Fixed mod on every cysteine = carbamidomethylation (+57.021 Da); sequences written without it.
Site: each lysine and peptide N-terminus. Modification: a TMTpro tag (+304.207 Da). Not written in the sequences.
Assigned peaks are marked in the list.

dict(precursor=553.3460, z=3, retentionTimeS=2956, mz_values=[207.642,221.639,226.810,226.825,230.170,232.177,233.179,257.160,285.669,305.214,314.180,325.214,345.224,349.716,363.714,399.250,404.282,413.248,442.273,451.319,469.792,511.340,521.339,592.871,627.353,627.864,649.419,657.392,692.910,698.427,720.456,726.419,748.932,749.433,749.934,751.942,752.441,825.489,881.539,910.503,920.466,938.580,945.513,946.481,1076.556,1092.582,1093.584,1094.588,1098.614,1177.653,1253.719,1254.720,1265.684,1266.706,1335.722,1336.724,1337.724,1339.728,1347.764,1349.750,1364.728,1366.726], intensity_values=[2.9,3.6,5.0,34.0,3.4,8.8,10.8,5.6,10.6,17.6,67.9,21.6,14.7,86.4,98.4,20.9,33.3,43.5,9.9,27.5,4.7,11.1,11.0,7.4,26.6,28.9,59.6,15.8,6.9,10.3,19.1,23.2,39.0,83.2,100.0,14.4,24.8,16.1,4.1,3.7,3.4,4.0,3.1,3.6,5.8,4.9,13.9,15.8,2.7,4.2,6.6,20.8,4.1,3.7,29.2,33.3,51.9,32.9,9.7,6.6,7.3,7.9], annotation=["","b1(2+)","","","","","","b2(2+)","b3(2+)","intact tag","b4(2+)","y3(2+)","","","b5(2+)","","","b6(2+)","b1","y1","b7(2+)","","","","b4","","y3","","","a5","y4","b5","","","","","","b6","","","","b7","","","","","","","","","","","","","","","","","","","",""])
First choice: HAGGVVIAPTK 99%
Elemental formula: C63[13C]14H130N16[15N]4O19
Monoisotopic mass: 1657.0172 Da
Intensity explained: 36%
Backbone bonds with an ion: 9 of 10
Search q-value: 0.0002

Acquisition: Proteins were digested with trypsin. The data come from Orbitrap Fusion Lumos.